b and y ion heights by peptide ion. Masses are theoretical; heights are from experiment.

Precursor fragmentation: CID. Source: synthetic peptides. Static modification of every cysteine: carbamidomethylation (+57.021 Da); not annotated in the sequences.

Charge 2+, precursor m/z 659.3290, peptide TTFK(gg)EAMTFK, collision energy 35
203.103 2 b2
294.181 4 y2
395.229 17 y3
462.218 2 b7++
484.747 5 y7++
526.269 16 y4
558.281 100 y8++
586.276 2 b9++
592.309 11 b4
597.307 18 y5
608.805 9 y9++
721.352 7 b5
726.349 30 y6
792.389 7 b6
923.429 13 b7
968.487 16 y7
1024.477 6 b8
1115.555 11 y8
1171.545 12 b9

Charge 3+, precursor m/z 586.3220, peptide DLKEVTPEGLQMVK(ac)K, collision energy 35
229.118 2 b2
317.218 14 y2
338.197 5 y5++
343.690 1 b6++
357.213 4 b3
392.216 2 b7++
394.739 3 y6++
416.287 20 y3
423.249 10 y7++
456.737 8 b8++
485.248 7 b9++
486.256 2 b4
487.771 1 y8++
536.297 72 y9++
541.790 32 b10++
547.327 30 y4
605.819 10 b11++
671.340 23 b12++
675.386 31 y5
686.372 39 b6
700.876 1 y12++
720.874 16 b13++
764.924 9 y13++
783.425 2 b7
788.470 3 y6
805.927 100 b14++
845.491 8 y7
912.467 7 b8
969.489 7 b9
974.534 2 y8
1071.587 1 y9
1082.573 4 b10

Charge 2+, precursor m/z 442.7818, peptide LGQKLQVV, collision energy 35
171.113 8 b2
214.137 2 b4++
217.155 27 y2
270.679 2 b5++
299.171 12 b3
334.708 16 b6++
345.213 6 y3
357.729 22 y6++
384.242 100 b7++
386.240 5 y7++
427.266 10 b4
458.297 3 y4
540.350 9 b5
586.392 16 y5
668.409 64 b6
714.451 12 y6
767.477 53 b7
771.472 14 y7

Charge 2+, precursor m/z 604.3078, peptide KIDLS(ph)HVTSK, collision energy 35
234.145 38 y2
242.186 23 b2
286.164 1 y5++
319.151 2 b5++
335.193 100 y3
357.213 83 b3
369.663 1 y6++
387.681 1 b6++
426.205 11 y7++
434.261 50 y4
437.215 9 b7++
470.297 54 b4
483.718 13 y8++
487.739 18 b8++
531.255 23 b9++
540.260 71 y9++
571.320 80 y5
637.296 10 b5
738.318 55 y6
774.355 11 b6
851.402 39 y7
873.423 64 b7
966.429 57 y8
974.471 31 b8
1061.503 21 b9
1079.513 37 y9

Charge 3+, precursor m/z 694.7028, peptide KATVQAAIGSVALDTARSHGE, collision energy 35
200.139 2 b2
205.082 2 y2
300.179 2 b6++
301.187 2 b3
328.659 1 y6++
335.698 3 b7++
342.141 7 y3
379.183 21 y7++
392.240 5 b8++
400.255 10 b4
420.751 2 b9++
429.173 9 y4
436.696 7 y8++
464.267 6 b10++
493.239 23 y9++
513.801 6 b11++
528.314 19 b5
549.319 15 b12++
578.291 6 y11++
585.274 20 y5
599.351 10 b6
605.861 19 b13++
621.807 13 y12++
650.318 25 y13++
656.311 26 y6
663.375 7 b14++
670.388 32 b7
706.860 11 y14++
713.899 4 b15++
742.379 29 y15++
749.417 7 b16++
757.359 41 y7
777.897 44 y16++
783.472 50 b8
827.468 32 b17++
840.494 17 b9
841.926 51 y17++
870.984 35 b18++
872.386 86 y8
891.461 25 y18++
927.526 19 b10
939.513 30 b19++
941.984 80 y19++
968.024 9 b20++
977.503 100 y20++
985.470 42 y9
1026.594 14 b11
1056.507 39 y10
1097.631 19 b12
1155.575 4 y11
1210.715 3 b13
1242.607 2 y12
1299.629 10 y13
1325.742 7 b14
1412.713 2 y14
1483.750 1 y15

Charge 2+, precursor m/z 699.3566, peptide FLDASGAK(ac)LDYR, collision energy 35
261.160 13 b2
338.182 56 y2
376.187 31 b3
404.222 1 y6++
447.224 21 b4
453.209 39 y3
473.256 7 b9++
476.248 6 y8++
530.769 2 b10++
534.256 37 b5
566.293 53 y4
569.280 27 y10++
591.277 17 b6
612.301 5 b11++
625.822 22 y11++
662.314 47 b7
736.399 50 y5
807.436 34 y6
832.420 37 b8
864.457 100 y7
945.504 27 b9
951.489 89 y8
1022.527 35 y9
1060.531 53 b10
1137.553 70 y10
1223.594 11 b11
1250.638 9 y11

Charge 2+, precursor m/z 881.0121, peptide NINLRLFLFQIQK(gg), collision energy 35
261.156 12 y1
389.214 27 y2
455.261 4 b4
492.803 2 b8++
502.298 33 y3
566.337 2 b9++
611.362 12 b5
630.357 22 y4
653.885 4 y9++
686.909 6 b11++
724.446 19 b6
750.938 11 b12++
767.449 21 y11++
777.425 52 y5
823.991 69 y12++
871.515 100 b7
890.509 15 y6
984.599 70 b8
1037.578 10 y7
1131.667 83 b9
1150.662 7 y8
1259.726 54 b10
1306.763 7 y9
1372.810 66 b11
1419.847 2 y10
1500.869 41 b12
1533.890 3 y11

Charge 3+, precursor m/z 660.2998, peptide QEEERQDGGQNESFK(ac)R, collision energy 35
345.224 3 y2
400.680 1 b6++
411.709 2 y6++
458.194 2 b7++
475.738 1 y7++
486.704 1 b8++
492.293 7 y3
504.249 2 y8++
515.215 1 b9++
532.760 2 y9++
579.325 19 y4
590.273 5 y10++
636.266 2 b11++
654.302 100 y11++
700.787 2 b12++
708.367 6 y5
732.353 5 y12++
744.303 1 b13++
796.874 4 y13++
800.353 2 b6
822.410 10 y6
861.396 10 y14++
1064.512 8 y9